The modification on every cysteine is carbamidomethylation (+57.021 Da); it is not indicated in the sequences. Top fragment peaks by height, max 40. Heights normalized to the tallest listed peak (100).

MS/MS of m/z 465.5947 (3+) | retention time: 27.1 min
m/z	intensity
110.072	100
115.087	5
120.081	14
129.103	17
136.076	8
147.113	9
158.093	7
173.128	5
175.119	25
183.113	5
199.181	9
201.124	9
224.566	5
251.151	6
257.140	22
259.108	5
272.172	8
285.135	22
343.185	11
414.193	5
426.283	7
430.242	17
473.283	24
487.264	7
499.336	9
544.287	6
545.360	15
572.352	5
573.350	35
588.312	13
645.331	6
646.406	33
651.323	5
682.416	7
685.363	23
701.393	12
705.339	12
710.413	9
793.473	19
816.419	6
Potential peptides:
- RVAVFHPDAQVR - 99%
PTMs: none | Monoisotopic mass: 1393.7579 Da | Precursor error: +3.2 ppm | Bond coverage: 6 of 11 | Precursor neutral mass: 1393.762 Da | Order taken from the database: R1-V4, A9-V11
Annotation: immonium H (110.07), b5+ (573.35), y1+ (175.12), y4+ (473.28), y6+ (685.36), int FH-CO (257.14), int FH (285.14), a5+ (545.36), b2-NH3++ (120.08), y5+ (588.31), y6++ (343.19), b6+ (710.41), b4+ (426.28), a6+ (682.42), y1-NH3+ (158.09)

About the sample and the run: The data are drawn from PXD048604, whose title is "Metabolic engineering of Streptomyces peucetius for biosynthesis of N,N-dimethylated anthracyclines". The analysed material came from Streptomyces peucetius subsp. caesius. Peptides were generated by digestion with trypsin. Run on Q Exactive HF, fragmented with HCD.